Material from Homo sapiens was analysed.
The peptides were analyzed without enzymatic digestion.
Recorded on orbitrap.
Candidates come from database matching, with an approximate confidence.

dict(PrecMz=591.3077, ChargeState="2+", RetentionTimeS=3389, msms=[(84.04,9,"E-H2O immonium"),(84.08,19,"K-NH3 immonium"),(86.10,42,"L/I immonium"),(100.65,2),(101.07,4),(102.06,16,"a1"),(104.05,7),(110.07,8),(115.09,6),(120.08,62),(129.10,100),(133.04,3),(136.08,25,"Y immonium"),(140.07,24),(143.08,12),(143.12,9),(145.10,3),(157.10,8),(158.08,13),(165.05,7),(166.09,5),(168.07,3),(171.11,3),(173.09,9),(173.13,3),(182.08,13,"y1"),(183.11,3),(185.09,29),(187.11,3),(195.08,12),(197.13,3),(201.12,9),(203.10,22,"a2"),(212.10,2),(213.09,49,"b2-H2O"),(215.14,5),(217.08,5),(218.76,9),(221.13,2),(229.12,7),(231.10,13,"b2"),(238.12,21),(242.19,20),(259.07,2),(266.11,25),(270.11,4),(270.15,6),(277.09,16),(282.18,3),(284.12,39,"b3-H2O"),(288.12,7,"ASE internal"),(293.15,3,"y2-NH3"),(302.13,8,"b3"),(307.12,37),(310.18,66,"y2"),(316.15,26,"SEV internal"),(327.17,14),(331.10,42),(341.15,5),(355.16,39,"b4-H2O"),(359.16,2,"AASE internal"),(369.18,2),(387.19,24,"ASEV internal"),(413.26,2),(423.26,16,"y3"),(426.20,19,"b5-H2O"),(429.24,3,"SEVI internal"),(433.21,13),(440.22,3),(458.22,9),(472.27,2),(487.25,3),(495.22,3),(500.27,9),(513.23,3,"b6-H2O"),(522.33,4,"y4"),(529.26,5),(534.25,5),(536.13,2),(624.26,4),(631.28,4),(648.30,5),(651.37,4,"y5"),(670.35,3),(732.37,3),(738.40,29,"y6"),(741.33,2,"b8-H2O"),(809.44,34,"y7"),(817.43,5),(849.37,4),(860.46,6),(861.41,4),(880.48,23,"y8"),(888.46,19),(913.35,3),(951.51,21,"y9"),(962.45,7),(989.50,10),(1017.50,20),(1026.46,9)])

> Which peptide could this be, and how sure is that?
ETAAASEVIKY, confident

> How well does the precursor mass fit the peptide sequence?
theoretical_mz=591.3061; error=+2.8 ppm.